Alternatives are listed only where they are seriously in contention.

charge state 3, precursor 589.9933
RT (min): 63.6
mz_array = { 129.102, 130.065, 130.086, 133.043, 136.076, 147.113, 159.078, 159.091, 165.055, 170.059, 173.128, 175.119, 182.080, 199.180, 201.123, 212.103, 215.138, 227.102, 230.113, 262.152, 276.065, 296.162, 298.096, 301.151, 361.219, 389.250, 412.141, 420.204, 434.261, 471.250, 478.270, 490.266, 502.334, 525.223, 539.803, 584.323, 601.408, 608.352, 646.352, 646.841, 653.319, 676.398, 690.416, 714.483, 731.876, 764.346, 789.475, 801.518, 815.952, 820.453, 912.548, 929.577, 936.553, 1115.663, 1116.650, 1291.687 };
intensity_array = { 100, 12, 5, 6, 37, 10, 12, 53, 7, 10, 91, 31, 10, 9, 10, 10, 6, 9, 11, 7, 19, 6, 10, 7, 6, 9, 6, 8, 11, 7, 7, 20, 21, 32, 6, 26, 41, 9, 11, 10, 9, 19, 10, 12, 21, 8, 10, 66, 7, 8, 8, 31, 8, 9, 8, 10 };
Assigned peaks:
133.043,Imm-C(cam)
159.091,Imm-W
173.128,int SL-CO
175.119,y1
201.123,int SL
215.138,int LT
298.096,b2
389.250,y3
412.141,b3
420.204,b6²⁺
502.334,y4
525.223,b4
584.323,parent-NH3³⁺
601.408,y5
653.319,b5
714.483,y6
731.876,b12-H2O²⁺
801.518,y7
815.952,y13²⁺
912.548,y8-NH3
929.577,y8
1115.663,y9
Sequences that fit:
* HC[Carbamidomethyl]NLKWQSLVLTIR	99%
Theoretical neutral mass: 1766.9614 Da; Mass error: -1.9 ppm; Intensity explained: 53%; Bonds covered: 12 of 13; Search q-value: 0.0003; Neutral mass: 1766.958 Da; Residues whose order the peaks leave open: T12-I13

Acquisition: The material is from Mus musculus. The digest was prepared with trypsin. Acquisition: HCD on Q Exactive.